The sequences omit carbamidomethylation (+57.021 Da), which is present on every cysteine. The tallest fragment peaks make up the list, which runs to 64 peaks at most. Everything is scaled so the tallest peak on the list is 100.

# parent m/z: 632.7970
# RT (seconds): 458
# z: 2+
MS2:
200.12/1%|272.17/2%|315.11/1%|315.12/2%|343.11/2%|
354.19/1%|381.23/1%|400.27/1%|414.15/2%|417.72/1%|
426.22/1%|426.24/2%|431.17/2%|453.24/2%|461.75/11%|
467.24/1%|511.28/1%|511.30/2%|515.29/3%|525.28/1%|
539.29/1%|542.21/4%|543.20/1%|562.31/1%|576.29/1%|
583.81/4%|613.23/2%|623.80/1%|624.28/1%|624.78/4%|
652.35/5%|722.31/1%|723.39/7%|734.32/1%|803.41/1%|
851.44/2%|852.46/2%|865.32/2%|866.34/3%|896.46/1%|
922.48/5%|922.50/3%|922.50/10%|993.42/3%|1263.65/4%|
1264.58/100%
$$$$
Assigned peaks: 272.17 is y2; 315.11 is a2; 343.11 is b2; 400.27 is y3; 417.72 is y7-NH3++; 426.22 is y7++; 453.24 is y8-NH3++; 461.75 is y8++; 511.28 is y9++; 515.29 is y4; 542.21 is b4; 583.81 is parent-H3PO4++; 613.23 is b5; 623.80 is parent-H2O++; 624.28 is parent-NH3++; 652.35 is y5; 723.39 is y6; 851.44 is y7; 865.32 is b7; 922.48 is y8; 993.42 is b8; 1264.58 is parent
Best hit: Y(ph)VAQAHDKPR (near certain)
Modified residues: phosphorylation on Y1
Chemical formula: C52H82N17O18P
Precursor mass error: +2.6 ppm
Intensity explained: 76%
Backbone bonds with an ion: 8 of 9
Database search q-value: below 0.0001
Protein match: Heat shock protein 75 kDa, mitochondrial (TRAP1, Q12931)
Protein positions: 317-326
Precursor neutral mass: 1263.579 Da

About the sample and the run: The sample is from Homo sapiens. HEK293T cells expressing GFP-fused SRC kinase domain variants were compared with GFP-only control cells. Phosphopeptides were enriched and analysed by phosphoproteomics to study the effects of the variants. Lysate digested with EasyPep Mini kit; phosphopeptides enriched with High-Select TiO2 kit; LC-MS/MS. The sample: strain: HEK293T; material: cell lysate; extract: TiO2 phosphopeptide enrichment. Peptides were generated by digestion with trypsin.